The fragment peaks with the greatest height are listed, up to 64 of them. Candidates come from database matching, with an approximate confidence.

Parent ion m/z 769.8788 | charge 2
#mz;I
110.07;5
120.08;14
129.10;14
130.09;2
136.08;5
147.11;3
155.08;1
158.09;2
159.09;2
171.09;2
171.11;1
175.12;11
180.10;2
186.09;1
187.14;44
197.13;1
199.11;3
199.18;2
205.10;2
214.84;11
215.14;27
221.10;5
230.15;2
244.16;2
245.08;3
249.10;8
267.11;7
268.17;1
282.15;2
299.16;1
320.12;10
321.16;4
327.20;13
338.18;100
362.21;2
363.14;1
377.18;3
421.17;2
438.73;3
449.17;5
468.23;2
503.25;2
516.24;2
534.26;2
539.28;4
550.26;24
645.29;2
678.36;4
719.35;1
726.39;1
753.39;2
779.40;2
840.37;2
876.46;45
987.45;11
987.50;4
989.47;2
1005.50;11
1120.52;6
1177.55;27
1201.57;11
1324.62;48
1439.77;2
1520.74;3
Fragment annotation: y1 +R = 175.12, y2 +Y = 338.18, y4 +PD = 550.26, y5 +K = 678.36, y6 +T = 779.40, y7 +P = 876.46, y7(2+) = 438.73, y8 +E = 1005.50, y8(2+) = 503.25, y9 +D = 1120.52, y10 +G = 1177.55, y11 +F = 1324.62, y12(2+) +L = 719.35, b2 +TL = 215.14, b3 +F = 362.21, b5 +GD = 534.26, b11 = 1201.57, y1-17 = 158.09, y2-17 = 321.16, y8-18 = 987.50, b2-18 = 197.13, b5-18 = 516.24, b6-18 = 645.29, a2 = 187.14, int PT-28 = 171.11, int PT = 199.11, int FG = 205.10, int TK = 230.15, int DE = 245.08, int FGD = 320.12, int PTK = 327.20, int FGDE = 449.17, int PTKPD = 539.28, imm. F = 120.08, imm. Y = 136.08
Candidate: TLFGDEPTKPDYR
Conf.: confident
Mods: none | Calculated mass: 1537.7413 Da | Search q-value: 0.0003 | Taxon: Brachypodium distachyon | Measured neutral mass: 1537.743 Da | Residues the ladder does not order: P10-D11

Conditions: The origin of the sample is Brachypodium distachyon. The proteins had been digested by trypsin. Mass spectrometer used: Q Exactive HF. These are deconvoluted peaks, so an ion of higher charge, the precursor included, can appear at its 1+ m/z.